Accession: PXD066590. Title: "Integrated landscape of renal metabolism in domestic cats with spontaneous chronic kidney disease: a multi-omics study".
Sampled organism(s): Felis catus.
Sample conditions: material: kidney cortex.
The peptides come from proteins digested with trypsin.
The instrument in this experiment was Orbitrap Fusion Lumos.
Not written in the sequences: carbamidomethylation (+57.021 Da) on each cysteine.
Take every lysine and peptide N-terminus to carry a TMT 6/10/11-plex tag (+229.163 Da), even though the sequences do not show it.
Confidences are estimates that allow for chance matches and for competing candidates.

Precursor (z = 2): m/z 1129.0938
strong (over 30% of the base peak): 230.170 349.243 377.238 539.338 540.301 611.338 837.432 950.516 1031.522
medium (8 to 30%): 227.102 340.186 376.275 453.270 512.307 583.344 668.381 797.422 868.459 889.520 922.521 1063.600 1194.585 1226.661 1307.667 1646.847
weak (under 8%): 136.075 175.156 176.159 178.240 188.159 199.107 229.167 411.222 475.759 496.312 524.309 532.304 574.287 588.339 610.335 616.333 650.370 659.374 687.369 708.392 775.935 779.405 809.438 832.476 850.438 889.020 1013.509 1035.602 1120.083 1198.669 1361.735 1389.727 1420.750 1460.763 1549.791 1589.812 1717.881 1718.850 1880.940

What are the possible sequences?
FYAPELLYYAEEYK (confidence 99%)

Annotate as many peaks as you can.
{"376.275": "y1 +K", "539.338": "y2 +Y", "668.381": "y3 +E", "797.422": "y4 +E", "868.459": "y5 +A", "1031.522": "y6 +Y", "1194.585": "y7 +Y", "1307.667": "y8 +L", "1420.750": "y9 +L", "1549.791": "y10 +E", "1646.847": "y11 +P", "1717.881": "y12 +A", "1880.940": "y13 +Y", "377.238": "b1 +F", "540.301": "b2 +Y", "611.338": "b3 +A", "708.392": "b4 +P", "837.432": "b5 +E", "950.516": "b6 +L", "1063.600": "b7 +L", "1226.661": "b8 +Y", "1389.727": "b9 +Y", "1460.763": "b10 +A", "1589.812": "b11 +E", "1718.850": "b12 +E", "650.370": "y3-H2O", "779.405": "y4-H2O", "1013.509": "y6-H2O", "349.243": "a1", "512.307": "a2", "583.344": "a3", "809.438": "a5", "922.521": "a6", "1035.602": "a7", "1198.669": "a8", "1361.735": "a9", "1120.083": "prec-H2O++", "199.107": "internal PE-CO", "227.102": "internal PE", "340.186": "internal PEL", "411.222": "internal APEL", "453.270": "internal PELL", "616.333": "internal PELLY", "136.075": "imm Y", "230.170": "cleaved tag"}

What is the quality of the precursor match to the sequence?
Referenced to the computed m/z of 1129.0953, the error is -1.3 ppm.

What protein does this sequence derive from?
Albumin (ALB, P49064), residues 173 to 186.